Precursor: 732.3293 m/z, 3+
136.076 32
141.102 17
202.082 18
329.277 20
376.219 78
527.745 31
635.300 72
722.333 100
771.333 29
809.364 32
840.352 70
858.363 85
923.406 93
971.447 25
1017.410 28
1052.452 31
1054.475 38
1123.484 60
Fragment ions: 136.076 [imm Y]; 202.082 [internal-NS]; 376.219 [y3]; 527.745 [b9-H2O++]; 635.300 [y6]; 722.333 [y7]; 771.333 [b6]; 809.364 [y8]; 840.352 [b7-H2O]; 858.363 [b7]; 923.406 [y9]; 971.447 [b8]; 1052.452 [y10]; 1054.475 [b9-H2O]; 1123.484 [y11]
What it could be:
1. (+57.02)-KDSGYYSLTAENSSGSDTQK [fair]
Precursor neutral mass: 2193.966 Da

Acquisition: Sample origin: Mus musculus. Sample conditions: material: soleus muscle fiber sarcoplasm, laser-microdissected; extract: tryptic digest. Proteolytic enzyme: trypsin. The mass spectrometer used for acquisition was Q Exactive.